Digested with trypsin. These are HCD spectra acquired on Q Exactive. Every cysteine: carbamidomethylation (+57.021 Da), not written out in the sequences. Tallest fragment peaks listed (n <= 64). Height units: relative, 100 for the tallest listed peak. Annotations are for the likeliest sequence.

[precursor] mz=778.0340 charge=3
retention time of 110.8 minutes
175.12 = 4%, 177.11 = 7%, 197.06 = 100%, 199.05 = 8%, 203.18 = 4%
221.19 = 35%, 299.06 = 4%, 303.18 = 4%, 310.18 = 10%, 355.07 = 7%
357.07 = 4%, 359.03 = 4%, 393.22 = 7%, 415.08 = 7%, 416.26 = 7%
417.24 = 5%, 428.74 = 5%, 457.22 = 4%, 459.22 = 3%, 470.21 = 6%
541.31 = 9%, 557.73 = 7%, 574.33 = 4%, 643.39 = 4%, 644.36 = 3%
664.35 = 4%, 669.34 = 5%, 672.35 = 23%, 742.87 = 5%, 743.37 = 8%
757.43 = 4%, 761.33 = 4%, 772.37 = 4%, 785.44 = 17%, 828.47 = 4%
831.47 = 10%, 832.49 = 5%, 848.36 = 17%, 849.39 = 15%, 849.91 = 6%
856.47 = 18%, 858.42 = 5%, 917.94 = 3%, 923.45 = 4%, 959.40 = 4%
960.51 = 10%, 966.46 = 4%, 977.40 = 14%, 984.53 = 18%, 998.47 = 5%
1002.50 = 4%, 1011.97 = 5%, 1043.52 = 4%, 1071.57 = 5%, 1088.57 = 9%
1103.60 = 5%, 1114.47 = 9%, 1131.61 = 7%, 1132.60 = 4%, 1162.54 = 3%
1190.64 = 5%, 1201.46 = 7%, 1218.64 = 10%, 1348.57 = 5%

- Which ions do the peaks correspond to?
  b6 672.35; b8 856.47; b9 984.53; b7 785.44; y7 848.36; y8 977.40; y2 310.18; b11 1218.64; y9 1114.47; b5 541.31; b13 2+ M+1 743.37; b7 2+ 393.22; y9 2+ 557.73; b10 1131.61; y3 470.21; b16-NH3 2+ 849.91; b13 2+ 742.87; y11 1348.57; b12-H2O 2+ 669.34; b16 2+ 858.42; b18 2+ 1011.97; b8 2+ 428.74; a11 1190.64; a10 1103.60; a8 828.47; p-NH3 3+ 772.37; y8-H2O 959.40; y6 761.33; a6 644.36

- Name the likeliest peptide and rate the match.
  REIAAMLAQFSHESGSFCYK (confidence 0.99)